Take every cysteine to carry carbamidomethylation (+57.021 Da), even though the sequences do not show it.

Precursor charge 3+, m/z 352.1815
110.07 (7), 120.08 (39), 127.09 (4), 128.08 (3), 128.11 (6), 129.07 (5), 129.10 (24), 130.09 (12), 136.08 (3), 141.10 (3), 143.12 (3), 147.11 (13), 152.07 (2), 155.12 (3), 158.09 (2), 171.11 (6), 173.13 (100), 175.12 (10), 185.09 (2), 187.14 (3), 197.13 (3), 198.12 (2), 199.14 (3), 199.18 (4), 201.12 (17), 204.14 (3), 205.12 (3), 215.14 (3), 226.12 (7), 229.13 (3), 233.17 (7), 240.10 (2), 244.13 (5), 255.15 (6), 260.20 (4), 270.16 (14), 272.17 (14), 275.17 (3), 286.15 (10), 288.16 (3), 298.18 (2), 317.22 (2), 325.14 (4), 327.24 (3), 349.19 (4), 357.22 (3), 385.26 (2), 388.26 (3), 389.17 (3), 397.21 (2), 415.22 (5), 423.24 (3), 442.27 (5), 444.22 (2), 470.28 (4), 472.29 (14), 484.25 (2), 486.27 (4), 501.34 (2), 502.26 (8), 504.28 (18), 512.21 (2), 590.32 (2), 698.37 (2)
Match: QQTGDHAGIK (prob. 80%)
Precursor neutral mass: 1053.523 Da
Fragment annotation:
  147.11 y1+
  260.20 y2+
  317.22 y3+
  388.26 y4+
  349.19 y7++
  129.10 y1-H2O+
  130.09 y1-NH3+
  240.10 b2-NH3+
  512.21 b5-H2O+
  325.14 b6-H2O++
  389.17 b8-H2O++
  229.13 a2+
  110.07 imm H

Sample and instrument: In terms of species, the sample is from Homo sapiens. Digested with trypsin. Data were collected with HCD fragmentation on Q Exactive.